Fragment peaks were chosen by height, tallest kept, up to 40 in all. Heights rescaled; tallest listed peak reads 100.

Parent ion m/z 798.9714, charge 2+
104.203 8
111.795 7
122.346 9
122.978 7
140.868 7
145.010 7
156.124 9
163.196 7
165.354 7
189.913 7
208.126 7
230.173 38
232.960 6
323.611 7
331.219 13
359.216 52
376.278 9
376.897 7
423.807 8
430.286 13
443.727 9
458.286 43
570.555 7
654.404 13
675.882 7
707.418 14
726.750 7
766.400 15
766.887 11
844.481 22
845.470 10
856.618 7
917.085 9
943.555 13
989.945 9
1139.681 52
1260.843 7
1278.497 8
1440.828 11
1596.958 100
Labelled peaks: 376.278: y1 +K[TMT6plex] | 707.418: y4 +TET | 844.481: y5 +H | 943.555: y6 +V | 1139.681: y8 +PV | 359.216: b1 +[TMT6plex]-E | 458.286: b2 +V | 654.404: b4 +PV | 331.219: a1 | 430.286: a2 | 1596.958: prec | 230.173: tag ion
Ranked matches: {"[TMT6plex]-EVPVVHTETK[TMT6plex]": 0.99}
Elemental formula: C66[13C]8H123N15[15N]2O21; Monoisotopic mass: 1595.9289 Da; Mass error: -0.4 ppm; Intensity explained: 63%; Bonds covered: 6 of 9; Protein: Band 4.1-like protein 3 (Epb41l3, Q9WV92); Location: 816-825; Organism: Mus musculus

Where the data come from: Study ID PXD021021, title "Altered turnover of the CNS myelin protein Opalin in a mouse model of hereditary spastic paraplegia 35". Derived from Mus musculus. The sample: material: brain myelin; mixed conditions: wild type and FA2H knockout at 6, 13 and 17 months. Proteolysis was carried out with trypsin. The data come from LTQ Orbitrap Velos. Multiply charged fragments may be listed at their singly charged m/z, since the data were charge-deconvoluted.